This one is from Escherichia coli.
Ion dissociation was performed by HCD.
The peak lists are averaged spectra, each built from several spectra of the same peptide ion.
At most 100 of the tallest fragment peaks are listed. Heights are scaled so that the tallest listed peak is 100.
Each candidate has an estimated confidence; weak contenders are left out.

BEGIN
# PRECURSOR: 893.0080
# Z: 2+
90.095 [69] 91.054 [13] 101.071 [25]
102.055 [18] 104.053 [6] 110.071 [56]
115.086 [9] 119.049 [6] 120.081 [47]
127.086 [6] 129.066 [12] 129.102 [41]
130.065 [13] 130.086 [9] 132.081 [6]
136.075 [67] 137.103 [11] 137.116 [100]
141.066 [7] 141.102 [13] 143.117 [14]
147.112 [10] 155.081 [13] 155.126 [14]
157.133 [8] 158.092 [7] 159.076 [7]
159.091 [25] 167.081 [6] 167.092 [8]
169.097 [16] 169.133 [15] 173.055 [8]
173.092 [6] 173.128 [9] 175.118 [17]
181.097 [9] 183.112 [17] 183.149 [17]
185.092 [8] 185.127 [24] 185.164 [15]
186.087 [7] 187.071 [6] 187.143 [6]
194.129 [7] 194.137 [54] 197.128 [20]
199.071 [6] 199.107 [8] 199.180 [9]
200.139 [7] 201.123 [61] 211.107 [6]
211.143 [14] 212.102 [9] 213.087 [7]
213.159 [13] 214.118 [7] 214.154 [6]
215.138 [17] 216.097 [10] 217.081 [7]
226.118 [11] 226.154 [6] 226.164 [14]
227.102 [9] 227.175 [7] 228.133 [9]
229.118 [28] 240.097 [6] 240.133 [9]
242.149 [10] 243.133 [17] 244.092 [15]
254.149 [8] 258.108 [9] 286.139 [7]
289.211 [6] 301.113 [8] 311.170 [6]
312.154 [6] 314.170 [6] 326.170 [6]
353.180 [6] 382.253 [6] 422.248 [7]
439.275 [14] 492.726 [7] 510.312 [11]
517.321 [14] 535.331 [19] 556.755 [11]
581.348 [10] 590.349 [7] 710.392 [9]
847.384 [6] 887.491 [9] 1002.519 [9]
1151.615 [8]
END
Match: DLGK[Label:13C(6)15N(2)]LVAEQIEAAGGVAK[Label:13C(6)15N(2)]
Assignment confidence: 0.99
Theoretical neutral mass: 1784.0015 Da | Intensity explained: 26% | Backbone bonds with an ion: 12 of 17 | Source protein: Dihydroxy-acid dehydratase (ilvD, P05791) | Residues: 55-72 | Species: Escherichia coli | Residues the ladder does not order: D1-L2, A7-I10, G15-V16
Peak identities: 101.071 -> imm Q, 102.055 -> imm E, 137.116 -> y1-H2O, 155.126 -> y1, 201.123 -> a2, 211.107 -> b2-H2O, 226.164 -> y2, 229.118 -> b2, 286.139 -> b3, 382.253 -> y4, 422.248 -> b4, 439.275 -> y5, 510.312 -> y6, 517.321 -> b5-H2O, 535.331 -> b5, 581.348 -> y7, 710.392 -> y8, 1151.615 -> y12